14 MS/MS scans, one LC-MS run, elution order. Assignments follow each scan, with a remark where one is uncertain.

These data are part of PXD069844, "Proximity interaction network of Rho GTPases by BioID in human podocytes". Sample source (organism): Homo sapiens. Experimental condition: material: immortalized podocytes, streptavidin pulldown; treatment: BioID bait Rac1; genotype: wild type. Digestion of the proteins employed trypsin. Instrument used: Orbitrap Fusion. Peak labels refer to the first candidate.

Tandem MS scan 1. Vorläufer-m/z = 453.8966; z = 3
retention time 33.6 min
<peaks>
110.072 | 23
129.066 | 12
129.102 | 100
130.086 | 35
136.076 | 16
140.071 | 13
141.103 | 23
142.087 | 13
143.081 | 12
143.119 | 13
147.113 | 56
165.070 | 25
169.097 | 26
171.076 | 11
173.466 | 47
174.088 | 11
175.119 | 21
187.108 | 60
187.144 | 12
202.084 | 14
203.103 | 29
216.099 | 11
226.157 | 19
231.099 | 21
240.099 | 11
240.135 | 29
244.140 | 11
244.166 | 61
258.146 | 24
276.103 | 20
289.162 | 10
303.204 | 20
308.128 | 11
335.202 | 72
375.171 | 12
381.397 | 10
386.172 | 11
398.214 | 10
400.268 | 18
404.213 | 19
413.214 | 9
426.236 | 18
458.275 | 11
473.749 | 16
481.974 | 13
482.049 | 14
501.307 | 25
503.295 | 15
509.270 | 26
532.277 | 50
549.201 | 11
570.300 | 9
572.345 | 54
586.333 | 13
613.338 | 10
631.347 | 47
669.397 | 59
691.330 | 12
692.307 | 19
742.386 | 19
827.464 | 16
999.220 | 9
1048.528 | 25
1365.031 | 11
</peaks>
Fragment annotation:
129.102  y_1-H2O
335.202  y_6²⁺
244.166  y_2
669.397  y_6
147.113  y_1
572.345  y_5
130.086  y_1-NH3
240.135  internal APA
203.103  a_2
501.307  y_4
231.099  b_2
226.157  y_2-H2O
426.236  internal PAAK(cm)
827.464  y_8
Peptide call: TENSTSAPAAK(cm)PK
Conf.: 75%
Other contenders: anything else (25%)

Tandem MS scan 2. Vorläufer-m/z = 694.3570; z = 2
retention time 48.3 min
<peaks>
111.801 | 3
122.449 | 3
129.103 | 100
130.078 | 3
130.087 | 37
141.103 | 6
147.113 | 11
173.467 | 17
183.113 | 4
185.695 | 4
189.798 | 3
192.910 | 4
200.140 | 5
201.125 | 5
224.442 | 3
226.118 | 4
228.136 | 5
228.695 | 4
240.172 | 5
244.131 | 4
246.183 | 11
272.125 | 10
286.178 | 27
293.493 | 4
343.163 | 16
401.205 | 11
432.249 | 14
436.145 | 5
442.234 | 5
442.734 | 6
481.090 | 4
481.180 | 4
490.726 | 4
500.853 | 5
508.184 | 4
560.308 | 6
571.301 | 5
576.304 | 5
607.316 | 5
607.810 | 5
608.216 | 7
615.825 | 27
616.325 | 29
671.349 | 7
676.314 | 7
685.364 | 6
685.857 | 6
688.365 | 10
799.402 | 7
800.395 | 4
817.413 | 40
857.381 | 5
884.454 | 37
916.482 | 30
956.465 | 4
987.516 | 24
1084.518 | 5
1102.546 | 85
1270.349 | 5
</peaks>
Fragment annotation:
129.103  y_1-H2O
1102.546  y_10
817.413  y_7
130.087  y_1-NH3
916.482  y_8
286.178  b_2
987.516  y_9
432.249  y_4
147.113  y_1
246.183  y_2
401.205  b_3
688.365  y_6
799.402  y_7-H2O
671.349  y_6-NH3
685.857  prec-NH3²⁺
560.308  y_5
685.364  prec-H2O²⁺
1084.518  y_10-H2O
956.465  b_8
Peptide call: VK(cm)DAVEQQGEVK
Conf.: 50%
Other contenders: anything else (50%)

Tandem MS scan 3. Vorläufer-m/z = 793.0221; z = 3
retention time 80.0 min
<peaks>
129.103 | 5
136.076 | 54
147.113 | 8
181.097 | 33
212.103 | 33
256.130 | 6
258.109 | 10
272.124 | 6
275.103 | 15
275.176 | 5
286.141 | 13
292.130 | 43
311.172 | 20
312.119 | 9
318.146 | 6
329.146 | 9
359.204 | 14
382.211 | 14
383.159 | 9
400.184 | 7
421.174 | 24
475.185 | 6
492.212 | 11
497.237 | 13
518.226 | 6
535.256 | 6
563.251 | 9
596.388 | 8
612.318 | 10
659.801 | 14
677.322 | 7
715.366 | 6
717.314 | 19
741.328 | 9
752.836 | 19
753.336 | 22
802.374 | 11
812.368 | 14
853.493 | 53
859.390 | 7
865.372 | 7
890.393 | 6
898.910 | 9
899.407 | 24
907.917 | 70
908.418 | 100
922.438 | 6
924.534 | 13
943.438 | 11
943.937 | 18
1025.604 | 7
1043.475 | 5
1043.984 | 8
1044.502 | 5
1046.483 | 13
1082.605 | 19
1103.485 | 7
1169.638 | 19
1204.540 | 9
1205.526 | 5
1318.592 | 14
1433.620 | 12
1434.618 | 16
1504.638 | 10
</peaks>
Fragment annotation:
908.418  y_18²⁺ iso1
907.917  y_18²⁺
136.076  imm. Y
292.130  b_2
212.103  internal PN
899.407  y_18-NH3²⁺
421.174  b_3
753.336  y_15²⁺ iso1
311.172  internal PNV
717.314  y_14²⁺
752.836  y_15²⁺
943.937  y_19²⁺ iso1
1434.618  y_14 iso1
275.103  b_2-NH3
1318.592  y_13
812.368  y_8
382.211  internal APNV
659.801  y_13²⁺
497.237  internal PNVAN(deam)
286.141  internal VAN(deam)
1046.483  y_10
1433.620  y_14
802.374  y_16²⁺
492.212  b_4
943.438  y_19²⁺
258.109  internal QE
741.328  y_7
898.910  y_18-H2O²⁺
329.146  internal QEA
563.251  b_5
1204.540  y_12
1043.984  y_21²⁺ iso1
147.113  y_1
400.184  internal QEAA
859.390  y_17²⁺
256.130  internal TGP
475.185  b_4-NH3
272.124  internal EAA
535.256  a_5
275.176  y_3
1043.475  y_21²⁺
129.103  y_1-H2O
Peptide call: YQEAAPNVAN(deam)NTGPHAASC(cm)FGAK
Conf.: 98%
Explained intensity: 74% | Bond coverage: 15 of 22 | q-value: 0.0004 | Protein match: Catenin delta-1 (CTNND1, O60716)

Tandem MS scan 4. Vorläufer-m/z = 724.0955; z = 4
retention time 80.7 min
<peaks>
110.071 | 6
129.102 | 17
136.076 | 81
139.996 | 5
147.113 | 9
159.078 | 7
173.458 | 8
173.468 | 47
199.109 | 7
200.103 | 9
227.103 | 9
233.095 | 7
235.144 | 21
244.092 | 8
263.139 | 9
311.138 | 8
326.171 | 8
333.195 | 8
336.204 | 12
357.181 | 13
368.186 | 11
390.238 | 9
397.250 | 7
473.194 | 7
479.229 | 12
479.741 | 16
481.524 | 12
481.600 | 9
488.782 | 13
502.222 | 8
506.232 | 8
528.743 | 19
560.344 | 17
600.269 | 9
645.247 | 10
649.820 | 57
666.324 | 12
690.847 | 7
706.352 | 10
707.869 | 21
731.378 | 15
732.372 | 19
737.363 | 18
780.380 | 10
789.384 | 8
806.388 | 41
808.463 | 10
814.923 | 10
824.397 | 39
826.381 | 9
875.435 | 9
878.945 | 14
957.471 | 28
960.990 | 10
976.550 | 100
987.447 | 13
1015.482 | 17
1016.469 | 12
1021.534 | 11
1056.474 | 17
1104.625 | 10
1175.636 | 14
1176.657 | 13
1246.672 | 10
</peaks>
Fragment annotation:
976.550  y_9
136.076  imm. Y
806.388  b_9-H2O
824.397  b_9
707.869  y_14-H2O²⁺
528.743  b_11-H2O²⁺
737.363  b_8
129.102  y_1-H2O
1056.474  b_11-H2O
560.344  y_5
1175.636  y_11
987.447  b_10
488.782  y_9²⁺
336.204  b_3
666.324  b_7
1246.672  y_12
780.380  y_16-NH3²⁺
1104.625  y_10
808.463  y_7
390.238  y_3
147.113  y_1
200.103  internal AQ
244.092  internal GDA
159.078  internal AS
110.071  imm. H
Peptide call: VVHASGDASYSAGDSGDAAAQPAFTGIK(cm)GK
Conf.: 40%
Other contenders: anything else (60%)

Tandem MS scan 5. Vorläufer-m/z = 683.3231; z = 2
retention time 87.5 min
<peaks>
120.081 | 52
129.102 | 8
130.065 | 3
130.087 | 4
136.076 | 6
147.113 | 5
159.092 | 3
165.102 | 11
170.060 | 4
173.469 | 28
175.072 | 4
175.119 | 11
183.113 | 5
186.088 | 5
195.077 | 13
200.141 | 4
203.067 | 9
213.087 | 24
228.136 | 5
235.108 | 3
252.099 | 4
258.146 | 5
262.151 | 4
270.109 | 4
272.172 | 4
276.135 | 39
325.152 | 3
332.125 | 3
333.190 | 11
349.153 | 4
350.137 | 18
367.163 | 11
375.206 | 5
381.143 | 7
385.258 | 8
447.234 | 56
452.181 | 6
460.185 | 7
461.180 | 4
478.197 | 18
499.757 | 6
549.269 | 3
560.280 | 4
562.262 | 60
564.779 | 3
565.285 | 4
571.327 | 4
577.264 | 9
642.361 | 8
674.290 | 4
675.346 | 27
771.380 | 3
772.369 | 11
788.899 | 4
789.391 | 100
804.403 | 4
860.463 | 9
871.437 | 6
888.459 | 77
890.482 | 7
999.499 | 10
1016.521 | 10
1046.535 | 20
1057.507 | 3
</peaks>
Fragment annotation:
789.391  y_7
888.459  y_8
562.262  y_5
447.234  y_4
120.081  imm. F
276.135  internal FQ
675.346  y_6
350.137  b_3
478.197  b_4
333.190  y_3
175.119  y_1
772.369  y_7-NH3
999.499  y_9-NH3
1016.521  y_9
577.264  b_5
203.067  b_2
460.185  b_4-H2O
499.757  y_9-H2O²⁺
871.437  y_8-NH3
186.088  internal NA
375.206  internal FQV
228.136  internal QV
175.072  a_2
804.403  b_7
262.151  y_2
200.141  internal QV-CO
674.290  b_6-NH3
549.269  a_5
332.125  b_3-H2O
771.380  y_7-H2O
Peptide call: SDFQVNLN(deam)NASR
Conf.: 95%
Explained intensity: 70% | Bond coverage: 10 of 11 | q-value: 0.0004 | Protein match: Catenin delta-1 (CTNND1, O60716)

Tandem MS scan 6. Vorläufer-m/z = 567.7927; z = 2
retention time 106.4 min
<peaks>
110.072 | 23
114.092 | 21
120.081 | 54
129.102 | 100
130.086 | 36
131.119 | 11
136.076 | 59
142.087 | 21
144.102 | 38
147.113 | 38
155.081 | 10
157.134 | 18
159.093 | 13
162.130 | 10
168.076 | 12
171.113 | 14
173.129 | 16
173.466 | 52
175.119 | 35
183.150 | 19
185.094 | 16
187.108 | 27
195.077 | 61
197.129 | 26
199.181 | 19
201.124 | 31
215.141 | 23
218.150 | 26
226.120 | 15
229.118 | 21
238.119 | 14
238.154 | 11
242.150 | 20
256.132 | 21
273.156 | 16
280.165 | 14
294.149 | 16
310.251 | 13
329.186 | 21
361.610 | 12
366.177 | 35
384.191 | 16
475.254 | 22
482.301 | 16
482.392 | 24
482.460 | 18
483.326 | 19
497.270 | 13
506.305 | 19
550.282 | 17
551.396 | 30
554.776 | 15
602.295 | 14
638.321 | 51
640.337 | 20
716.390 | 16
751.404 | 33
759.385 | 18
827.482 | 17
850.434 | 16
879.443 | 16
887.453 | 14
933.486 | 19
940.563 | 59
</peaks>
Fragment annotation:
129.102  y_1-H2O
136.076  imm. Y
638.321  y_5
147.113  y_1
130.086  y_1-NH3
366.177  b_3-H2O
751.404  y_6
201.124  y_2-NH3
218.150  y_2
475.254  y_4
114.092  a_1
256.132  b_2
142.087  b_1
329.186  y_3-NH3
879.443  y_7
384.191  b_3
238.119  b_2-H2O
497.270  b_4
Peptide call: (fo)-INQLYEQAK
Conf.: 90%
Explained intensity: 37% | Bond coverage: 7 of 8 | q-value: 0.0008 | Protein match: Fermitin family homolog 2 (FERMT2, Q96AC1)

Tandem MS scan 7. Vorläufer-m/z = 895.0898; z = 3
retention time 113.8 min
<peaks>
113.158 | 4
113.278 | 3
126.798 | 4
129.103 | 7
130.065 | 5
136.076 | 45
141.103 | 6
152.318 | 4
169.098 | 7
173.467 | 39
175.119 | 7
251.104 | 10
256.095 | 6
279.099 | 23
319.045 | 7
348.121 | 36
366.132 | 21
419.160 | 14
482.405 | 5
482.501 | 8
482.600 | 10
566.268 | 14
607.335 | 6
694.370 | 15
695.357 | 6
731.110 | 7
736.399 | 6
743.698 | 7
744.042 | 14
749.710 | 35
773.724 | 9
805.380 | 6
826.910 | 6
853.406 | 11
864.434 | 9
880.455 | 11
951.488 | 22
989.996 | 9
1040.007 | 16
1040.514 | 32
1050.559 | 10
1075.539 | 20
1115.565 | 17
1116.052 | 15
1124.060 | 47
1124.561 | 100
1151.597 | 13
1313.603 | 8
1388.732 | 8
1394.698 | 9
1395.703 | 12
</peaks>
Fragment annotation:
1124.561  y_21²⁺ iso1
1124.060  y_21²⁺
136.076  imm. Y
348.121  b_3-H2O
1040.514  y_19²⁺ iso1
279.099  b_2
951.488  y_7
366.132  b_3
1075.539  y_20²⁺
1115.565  y_21-NH3²⁺
1040.007  y_19²⁺
694.370  y_5
566.268  y_4
419.160  b_4-H2O
1151.597  y_9
1395.703  y_11 iso1
880.455  y_6
1050.559  y_8
251.104  a_2
1394.698  y_11
175.119  y_1
169.098  internal AP
256.095  internal TD(-h2o)G
141.103  internal AP-CO
Peptide call: YDSAPATD(-h2o)GSGTALGWTVAWKNNYR
Conf.: 30%
Other contenders: YDSAPAT(-h2o)DGSGTALGWTVAWKNNYR (20%); YDSAPATDGSGT(-h2o)ALGWTVAWKNNYR (20%); YDSAPATDGS(-h2o)GTALGWTVAWKNNYR (15%)
The doubt is over which residue is modified.
Protein match: Streptavidin (P22629)

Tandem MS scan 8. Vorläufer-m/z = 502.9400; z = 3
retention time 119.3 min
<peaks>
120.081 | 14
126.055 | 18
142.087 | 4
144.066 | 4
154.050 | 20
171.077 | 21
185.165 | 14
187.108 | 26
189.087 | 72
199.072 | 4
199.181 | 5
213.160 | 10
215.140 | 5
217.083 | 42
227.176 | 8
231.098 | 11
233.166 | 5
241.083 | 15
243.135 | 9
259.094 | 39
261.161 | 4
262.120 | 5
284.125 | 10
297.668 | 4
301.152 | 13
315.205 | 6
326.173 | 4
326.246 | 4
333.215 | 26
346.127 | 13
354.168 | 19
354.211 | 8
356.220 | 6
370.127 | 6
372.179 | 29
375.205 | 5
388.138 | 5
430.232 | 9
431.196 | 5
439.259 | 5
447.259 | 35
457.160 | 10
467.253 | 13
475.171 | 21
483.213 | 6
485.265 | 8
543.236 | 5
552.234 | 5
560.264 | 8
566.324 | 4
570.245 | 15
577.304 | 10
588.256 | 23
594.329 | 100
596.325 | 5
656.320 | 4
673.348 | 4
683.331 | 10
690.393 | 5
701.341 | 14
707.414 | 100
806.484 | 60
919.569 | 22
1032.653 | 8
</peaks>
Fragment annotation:
594.329  y_4
707.414  y_5
189.087  a_2
806.484  y_6
217.083  b_2
259.094  internal EE
447.259  y_3
372.179  internal EEL
187.108  y_1-H2O
333.215  y_2
588.256  b_5
919.569  y_7
475.171  b_4
354.168  internal EEL-H2O
570.245  b_5-H2O
241.083  internal EE-H2O
701.341  b_6
185.165  internal LV-CO
120.081  imm. F
346.127  b_3
231.098  internal EE-CO
683.331  b_6-H2O
457.160  b_4-H2O
577.304  y_4-NH3
213.160  internal LV
430.232  y_3-NH3
243.135  internal EL
354.211  y_5²⁺
1032.653  y_8
560.264  a_5
227.176  internal LL
485.265  internal EELL
315.205  y_2-H2O
370.127  internal EEE-H2O
356.220  internal ELL
233.166  internal IF-CO
388.138  internal EEE
199.181  internal LL-CO
375.205  internal IFN
215.140  internal EL-CO
262.120  internal FN
690.393  y_5-NH3
326.246  internal LLV
199.072  b_2-H2O
297.668  y_4²⁺
261.161  internal IF
673.348  a_6
Peptide call: SEEELLVIFNKK(cm)
Conf.: 65%
Other contenders: SEEELLVIFNK(cm)K (10%); anything else (25%)
The doubt is over which residue is modified.

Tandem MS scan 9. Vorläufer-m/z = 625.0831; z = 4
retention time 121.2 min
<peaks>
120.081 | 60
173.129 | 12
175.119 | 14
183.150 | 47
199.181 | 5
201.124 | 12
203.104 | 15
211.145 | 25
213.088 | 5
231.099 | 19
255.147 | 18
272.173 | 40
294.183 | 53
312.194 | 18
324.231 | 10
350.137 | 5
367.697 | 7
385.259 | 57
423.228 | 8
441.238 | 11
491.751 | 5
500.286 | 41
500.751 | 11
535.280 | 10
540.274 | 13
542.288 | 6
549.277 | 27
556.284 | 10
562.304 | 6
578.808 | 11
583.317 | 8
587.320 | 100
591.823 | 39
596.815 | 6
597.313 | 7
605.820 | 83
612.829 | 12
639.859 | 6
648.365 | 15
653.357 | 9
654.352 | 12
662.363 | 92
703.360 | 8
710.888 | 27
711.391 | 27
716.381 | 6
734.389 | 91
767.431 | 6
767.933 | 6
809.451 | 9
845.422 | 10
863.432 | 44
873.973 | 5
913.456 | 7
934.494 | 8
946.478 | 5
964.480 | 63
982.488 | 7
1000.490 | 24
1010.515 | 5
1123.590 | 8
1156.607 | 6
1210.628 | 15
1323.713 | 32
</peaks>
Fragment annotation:
587.320  y_5
662.363  b_12²⁺
734.389  y_6
605.820  b_11²⁺
964.480  y_8
120.081  imm. F
385.259  y_3
294.183  internal PIT-H2O
183.150  internal PI-CO
863.432  y_7
500.286  y_4
272.173  y_2
1323.713  b_12
549.277  b_10²⁺
711.391  b_13²⁺ iso1
710.888  b_13²⁺
211.145  internal PI
1000.490  b_9
231.099  internal TE
255.147  y_2-NH3
312.194  internal PIT
1210.628  b_11
203.104  internal TE-CO
175.119  y_1
540.274  b_10-H2O²⁺
173.129  a_2
201.124  b_2
500.751  b_9²⁺
441.238  internal PITE
578.808  y_10-H2O²⁺
324.231  internal PIL
845.422  y_7-H2O
653.357  b_12-H2O²⁺
913.456  b_8
982.488  b_9-H2O
367.697  y_6²⁺
597.313  b_11-H2O²⁺ iso1
767.933  b_14²⁺ iso1
767.431  b_14²⁺
716.381  y_6-H2O
596.815  b_11-H2O²⁺
1156.607  y_10-H2O
946.478  y_8-H2O
213.088  internal TE-H2O
350.137  internal FSD
Peptide call: VTGNFK(cm)HASPILPITEFSDIPR
Conf.: 65%
Other contenders: anything else (35%)

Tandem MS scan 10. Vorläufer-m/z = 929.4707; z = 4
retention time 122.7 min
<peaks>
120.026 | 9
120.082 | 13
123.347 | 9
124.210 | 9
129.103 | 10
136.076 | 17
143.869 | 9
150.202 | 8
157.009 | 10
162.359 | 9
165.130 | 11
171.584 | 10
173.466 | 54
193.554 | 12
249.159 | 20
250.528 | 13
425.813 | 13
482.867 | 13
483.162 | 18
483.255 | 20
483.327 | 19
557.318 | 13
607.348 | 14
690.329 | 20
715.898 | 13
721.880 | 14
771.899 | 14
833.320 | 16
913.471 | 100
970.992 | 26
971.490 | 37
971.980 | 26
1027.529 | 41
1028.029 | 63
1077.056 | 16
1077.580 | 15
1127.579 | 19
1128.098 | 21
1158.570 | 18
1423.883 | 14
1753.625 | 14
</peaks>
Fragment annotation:
913.471  y_15²⁺
1028.029  y_17²⁺ iso1
1027.529  y_17²⁺
971.490  y_16²⁺ iso1
970.992  y_16²⁺
249.159  a_2
1127.579  y_19²⁺
136.076  imm. Y
1077.056  y_18²⁺
Peptide call: LYLVRPEQAAAC(cm)STVLDPNVLVTC(cm)NRPEQEIR picked at isotope +1
Conf.: 60%
Other contenders: anything else (40%)

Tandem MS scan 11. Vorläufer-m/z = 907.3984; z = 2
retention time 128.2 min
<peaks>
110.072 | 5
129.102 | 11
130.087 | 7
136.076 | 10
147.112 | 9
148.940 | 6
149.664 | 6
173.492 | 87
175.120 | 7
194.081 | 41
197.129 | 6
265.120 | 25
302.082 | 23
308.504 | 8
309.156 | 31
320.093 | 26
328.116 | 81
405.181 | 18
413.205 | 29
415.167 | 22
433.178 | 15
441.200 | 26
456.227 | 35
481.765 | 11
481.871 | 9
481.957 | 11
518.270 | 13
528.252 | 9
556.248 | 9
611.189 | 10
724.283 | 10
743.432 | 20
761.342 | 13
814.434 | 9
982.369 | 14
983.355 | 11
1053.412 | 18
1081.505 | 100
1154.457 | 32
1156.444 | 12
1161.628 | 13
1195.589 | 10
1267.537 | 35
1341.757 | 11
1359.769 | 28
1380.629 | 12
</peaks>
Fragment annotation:
1267.537  y_10
1154.457  y_9
320.093  b_3
302.082  b_3-H2O
415.167  b_4-H2O
1053.412  y_8
405.181  a_4
433.178  b_4
982.369  y_7
1380.629  y_11
611.189  y_4
724.283  y_5
528.252  b_5-H2O
175.120  y_1
Peptide call: C(cm)GTIILTAEELNC(cm)C(cm)R picked at isotope +1
Conf.: 99%
Explained intensity: 26% | Bond coverage: 9 of 14 | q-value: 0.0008 | Protein match: Copine-8 (CPNE8, Q86YQ8)

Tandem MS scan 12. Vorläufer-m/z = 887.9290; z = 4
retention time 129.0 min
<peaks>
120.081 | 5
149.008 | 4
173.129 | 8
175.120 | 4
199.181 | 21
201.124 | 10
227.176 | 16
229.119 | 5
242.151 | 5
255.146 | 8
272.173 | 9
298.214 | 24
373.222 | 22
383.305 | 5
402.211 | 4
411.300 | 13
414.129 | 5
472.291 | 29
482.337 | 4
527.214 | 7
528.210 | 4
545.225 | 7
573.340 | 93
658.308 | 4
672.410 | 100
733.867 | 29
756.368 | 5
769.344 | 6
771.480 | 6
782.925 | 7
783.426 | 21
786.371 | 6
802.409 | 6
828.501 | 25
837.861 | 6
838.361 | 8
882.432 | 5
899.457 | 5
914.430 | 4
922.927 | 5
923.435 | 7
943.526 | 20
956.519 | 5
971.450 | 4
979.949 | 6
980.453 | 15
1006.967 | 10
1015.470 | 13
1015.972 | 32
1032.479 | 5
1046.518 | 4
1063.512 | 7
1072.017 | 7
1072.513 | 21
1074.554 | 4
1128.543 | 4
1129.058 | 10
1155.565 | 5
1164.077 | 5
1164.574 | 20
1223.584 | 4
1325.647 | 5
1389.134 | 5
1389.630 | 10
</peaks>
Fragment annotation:
672.410  y_6
573.340  y_5
1015.972  b_18²⁺
472.291  y_4
828.501  y_8
373.222  y_3
943.526  y_9
201.124  a_2
1389.630  b_25²⁺ iso1
1006.967  b_18-H2O²⁺
272.173  y_2
255.146  y_2-NH3
545.225  b_5
527.214  b_5-H2O
786.371  b_7
769.344  b_7-NH3
771.480  y_7
242.151  internal IQ
120.081  imm. F
882.432  b_8-NH3
229.119  b_2
1389.134  b_25²⁺
899.457  b_8
658.308  b_6
1074.554  y_10
175.120  y_1
1046.518  b_9
Peptide call: LDDNSIQLFGPGIQPHHC(cm)DLTNMDGVVTVTPR picked at isotope +1
Conf.: 85%
Other contenders: LDDNSIQLFGPGIQPHHC(cm)DLTN(deam)MDGVVTVTPR (10%)
The extra dalton could be deamidation or an isotope peak.
Explained intensity: 57% | Bond coverage: 17 of 31 | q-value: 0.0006 | Protein match: Afadin (AFDN, P55196)

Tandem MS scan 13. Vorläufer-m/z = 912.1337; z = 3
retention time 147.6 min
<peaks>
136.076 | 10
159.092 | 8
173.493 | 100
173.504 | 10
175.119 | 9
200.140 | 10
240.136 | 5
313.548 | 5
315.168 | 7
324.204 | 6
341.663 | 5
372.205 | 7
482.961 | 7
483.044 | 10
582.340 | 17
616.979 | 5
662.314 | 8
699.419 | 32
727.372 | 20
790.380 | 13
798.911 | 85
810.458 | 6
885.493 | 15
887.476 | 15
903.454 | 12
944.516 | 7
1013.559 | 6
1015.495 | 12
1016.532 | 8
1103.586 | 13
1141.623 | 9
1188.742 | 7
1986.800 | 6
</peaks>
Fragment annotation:
699.419  y_7
885.493  y_8
136.076  imm. Y
1141.623  y_10
175.119  y_1
159.092  imm. W
315.168  b_3
1013.559  y_9
Peptide call: NSLNVDLYELGSTSVQQWPAATLAR picked at isotope +1
Conf.: 90%
Explained intensity: 19% | Bond coverage: 6 of 24 | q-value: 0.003 | Protein match: Serine/threonine-protein kinase LATS2 (LATS2, Q9NRM7)

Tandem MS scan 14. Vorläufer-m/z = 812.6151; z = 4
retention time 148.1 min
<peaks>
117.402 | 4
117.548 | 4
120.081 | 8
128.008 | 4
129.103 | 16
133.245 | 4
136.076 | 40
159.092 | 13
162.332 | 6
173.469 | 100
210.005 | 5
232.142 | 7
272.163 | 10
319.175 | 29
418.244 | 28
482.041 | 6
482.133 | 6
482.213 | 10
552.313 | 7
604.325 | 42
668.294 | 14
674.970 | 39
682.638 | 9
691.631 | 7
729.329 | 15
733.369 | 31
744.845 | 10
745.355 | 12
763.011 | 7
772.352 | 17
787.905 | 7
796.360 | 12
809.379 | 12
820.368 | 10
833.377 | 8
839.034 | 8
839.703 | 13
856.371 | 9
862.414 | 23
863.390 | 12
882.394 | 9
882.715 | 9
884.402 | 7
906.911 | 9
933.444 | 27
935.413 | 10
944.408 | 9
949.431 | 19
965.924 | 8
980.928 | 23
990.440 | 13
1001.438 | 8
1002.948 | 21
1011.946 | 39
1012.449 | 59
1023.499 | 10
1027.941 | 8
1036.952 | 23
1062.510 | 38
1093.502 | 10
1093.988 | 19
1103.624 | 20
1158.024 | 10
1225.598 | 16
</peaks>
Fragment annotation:
1012.449  y_19²⁺ iso1
604.325  y_5
136.076  imm. Y
1011.946  y_19²⁺
1062.510  b_9
733.369  y_6
319.175  y_3
418.244  y_4
933.444  y_8
862.414  y_7
1036.952  b_19²⁺
1002.948  y_19-H2O²⁺
949.431  b_8
1225.598  b_10
159.092  imm. W
796.360  b_14-H2O²⁺
1158.024  b_21²⁺
1093.502  b_20²⁺
120.081  imm. F
1001.438  b_18²⁺
1027.941  b_19-H2O²⁺
965.924  b_17²⁺
232.142  y_2
Peptide call: KSDLFQDDLYPDTAGPEAALEAEEWVSGR, carrying a calcium ion in place of two protons (+37.947 Da) at an undetermined site
Conf.: 90%
Protein match: Coronin-1B (CORO1B, Q9BR76)